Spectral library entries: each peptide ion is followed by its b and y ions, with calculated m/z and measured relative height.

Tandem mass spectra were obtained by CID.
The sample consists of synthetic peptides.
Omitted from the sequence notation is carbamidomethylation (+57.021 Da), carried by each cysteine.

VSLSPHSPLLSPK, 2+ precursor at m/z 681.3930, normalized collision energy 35
244.166	106	y2+
300.192	10	b3+
311.171	9	b6++
331.198	119	y3+
371.229	1	y7++
387.224	95	b4+
403.214	3	b8++
439.758	312	y8++
444.282	39	y4+
484.277	26	b5+
488.285	448	y9++
516.298	7	b10++
531.801	256	y10++
557.366	10	y5+
559.814	10	b11++
588.343	147	y11++
608.340	13	b12++
621.336	90	b6+
631.859	277	y12++
654.419	241	y6+
708.367	58	b7+
741.451	263	y7+
805.420	5	b8+
878.509	156	y8+
918.504	30	b9+
975.562	999	y9+
1031.588	176	b10+
1062.594	149	y10+
1118.620	197	b11+
1175.678	39	y11+
1215.673	24	b12+
1262.710	6	y12+

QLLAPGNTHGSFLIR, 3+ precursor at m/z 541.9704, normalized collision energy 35
175.119	4	y1+
201.147	1	y3++
242.150	15	b2+
288.203	3	y2+
318.197	1	y5++
355.234	13	b3+
401.287	2	y3+
415.238	17	y7++
426.271	7	b4+
465.761	12	y8++
495.262	1	b10++
522.783	9	y9++
523.324	9	b5+
538.778	1	b11++
548.355	5	y4+
551.294	10	y10++
599.820	999	y11++
612.312	1	b12++
635.339	140	y12++
635.388	140	y5+
668.854	6	b13++
691.881	164	y13++
692.409	160	y6+
694.388	4	b7+
725.396	3	b14++
748.423	5	y14++
795.436	1	b8+
829.468	7	y7+
930.516	1	y8+
932.495	1	b9+
1101.580	1	y10+
1198.633	1	y11+

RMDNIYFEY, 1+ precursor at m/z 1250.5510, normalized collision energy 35
403.176	561	b3+
458.192	17	y3+
517.219	145	b4+
621.255	5	y4+
630.303	59	b5+
734.340	7	y5+
793.366	129	b6+
848.383	2	y6+
940.435	251	b7+
963.409	3	y7+
1069.477	999	b8+
1094.450	5	y8+

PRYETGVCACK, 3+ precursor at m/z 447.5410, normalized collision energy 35
147.113	14	y1+
154.075	1	y2++
189.594	1	y3++
209.116	2	b3++
254.161	22	b2+
269.609	254	y4++
273.637	27	b4++
307.143	35	y2+
319.143	83	y5++
324.161	129	b5++
347.654	60	y6++
352.672	144	b6++
378.181	211	y3+
398.178	40	y7++
402.206	254	b7++
417.224	18	b3+
462.699	1	y8++
482.221	93	b8++
517.740	13	b9++
538.211	999	y4+
544.231	12	y9++
546.267	114	b4+
597.755	51	b10++
622.282	10	y10++
637.280	70	y5+
647.315	81	b5+
694.301	82	y6+
704.336	373	b6+
795.349	14	y7+
803.405	112	b7+
924.391	1	y8+
963.435	1	b8+
1034.472	1	b9+

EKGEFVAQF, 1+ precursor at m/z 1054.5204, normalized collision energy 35
294.145	3	y2+
315.166	9	b3+
365.182	34	y3+
444.209	34	b4+
464.250	19	y4+
591.277	75	b5+
611.319	117	y5+
690.346	340	b6+
740.361	4	y6+
761.383	446	b7+
797.383	130	y7+
889.441	999	b8+
925.478	112	y8+

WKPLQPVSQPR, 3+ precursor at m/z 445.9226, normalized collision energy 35
136.589	2	y2++
158.094	7	b2++
175.119	7	y1+
244.135	22	y4++
263.163	6	b4++
272.172	49	y2+
315.182	21	b2+
327.192	624	b5++
342.195	999	y6++
375.719	91	b6++
400.230	28	y3+
406.225	17	y7++
412.234	22	b3+
425.253	390	b7++
462.767	2	y8++
468.769	30	b8++
487.262	439	y4+
511.293	79	y9++
525.318	33	b4+
532.798	31	b9++
575.341	38	y10++
581.324	11	b10++
586.331	57	y5+
653.377	388	b5+
683.383	803	y6+
750.430	4	b6+
849.498	5	b7+
936.530	2	b8+

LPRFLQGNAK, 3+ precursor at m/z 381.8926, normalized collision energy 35
147.113	46	y1+
166.600	3	y3++
184.126	24	b3++
195.111	13	y4++
211.144	131	b2+
218.150	45	y2+
257.660	63	b4++
259.140	109	y5++
314.202	355	b5++
315.682	50	y6++
332.193	41	y3+
367.245	50	b3+
389.214	999	y4+
389.216	999	y7++
406.742	17	b7++
463.764	30	b8++
467.267	621	y8++
499.283	119	b9++
514.314	209	b4+
517.273	893	y5+
627.398	185	b5+
630.357	16	y6+
755.456	10	b6+
777.425	8	y7+
812.478	5	b7+
926.521	1	b8+

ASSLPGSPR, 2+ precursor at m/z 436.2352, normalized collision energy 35
159.076	21	b2+
175.119	2	y1+
208.616	1	y4++
246.108	23	b3+
257.143	129	y5++
272.172	21	y2+
313.685	108	y6++
357.201	23	y7++
359.193	324	b4+
359.204	324	y3+
400.717	15	y8++
416.225	36	y4+
456.245	15	b5+
513.267	999	b6+
513.278	999	y5+
600.299	13	b7+
626.362	30	y6+
697.352	1	b8+
713.394	89	y7+
800.426	1	y8+

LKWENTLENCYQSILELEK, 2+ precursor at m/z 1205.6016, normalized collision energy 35
389.239	125	y3+
428.266	77	b3+
518.282	282	y4+
557.308	85	b4+
564.788	64	b9++
631.366	530	y5+
641.821	127	y10++
644.803	101	b10++
671.351	153	b5+
726.335	90	b11++
744.450	280	y6+
763.364	210	y12++
772.399	287	b6+
790.364	158	b12++
831.482	510	y7+
833.880	382	b13++
870.430	90	y14++
885.483	105	b7+
890.422	200	b14++
927.451	151	y15++
946.964	469	b15++
959.541	514	y8+
991.972	380	y16++
1011.485	253	b16++
1014.525	319	b8+
1068.027	196	b17++
1085.012	636	y17++
1122.604	319	y9+
1128.568	297	b9+
1132.549	365	b18++
1282.635	302	y10+
1288.599	165	b10+
1396.678	999	y11+
1451.662	282	b11+
1525.720	569	y12+
1579.721	129	b12+
1638.804	390	y13+
1666.753	117	b13+
1739.852	190	y14+
1779.837	153	b14+
1853.895	404	y15+
1892.921	125	b15+
1982.938	26	y16+

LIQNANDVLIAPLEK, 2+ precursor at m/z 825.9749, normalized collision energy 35
276.155	28	y2+
355.234	31	b3+
389.239	17	y3+
392.252	1	y7++
469.277	18	b4+
486.292	801	y4+
499.300	1	y9++
540.314	90	b5+
557.329	999	y5+
654.357	23	b6+
670.413	262	y6+
712.891	356	y13++
769.384	57	b7+
769.433	57	y14++
783.497	290	y7+
868.452	104	b8+
882.566	87	y8+
981.536	142	b9+
997.593	75	y9+
1094.620	486	b10+
1111.636	224	y10+
1165.658	506	b11+
1182.673	82	y11+
1262.710	8	b12+
1296.716	148	y12+
1375.794	20	b13+
1424.774	25	y13+
1504.837	28	b14+

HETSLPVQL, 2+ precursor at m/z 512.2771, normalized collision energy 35
228.098	4	b4++
260.160	146	y2+
267.109	4	b2+
333.166	215	b6++
359.229	7	y3+
368.156	5	b3+
382.701	285	b7++
446.730	999	b8++
455.188	25	b4+
456.282	544	y4+
568.273	891	b5+
569.366	208	y5+
656.398	2	y6+
665.325	13	b6+
757.445	1	y7+
764.394	371	b7+
886.488	1	y8+
892.452	111	b8+

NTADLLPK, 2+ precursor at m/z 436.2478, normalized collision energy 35
147.113	10	y1+
216.098	413	b2+
244.166	160	y2+
287.135	36	b3+
357.250	59	y3+
379.226	79	y7++
402.162	15	b4+
470.334	40	y4+
515.246	34	b5+
585.361	198	y5+
628.330	102	b6+
656.398	999	y6+
725.383	8	b7+
757.445	34	y7+

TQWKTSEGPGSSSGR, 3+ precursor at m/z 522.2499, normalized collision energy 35
160.090	1	y3++
175.119	4	y1+
230.114	140	b2+
232.140	8	y2+
247.122	1	y5++
272.648	2	b4++
275.633	3	y6++
319.172	21	y3+
323.171	3	b5++
324.159	146	y7++
352.670	87	y8++
366.687	5	b6++
406.204	74	y4+
416.193	31	b3+
417.191	23	y9++
431.209	17	b7++
459.719	27	b8++
460.707	21	y10++
493.237	85	y5+
508.246	30	b9++
511.231	147	y11++
536.757	7	b10++
544.288	5	b4+
550.258	66	y6+
575.278	87	y12++
580.273	25	b11++
623.789	13	b12++
645.336	13	b5+
647.311	51	y7+
668.318	999	y13++
695.815	16	b14++
704.332	33	y8+
732.347	43	y14++
732.367	43	b6+
833.375	3	y9+
861.410	38	b7+
918.432	57	b8+
920.407	9	y10+
1021.454	6	y11+
1072.506	1	b10+
1149.549	1	y12+
1246.570	1	b12+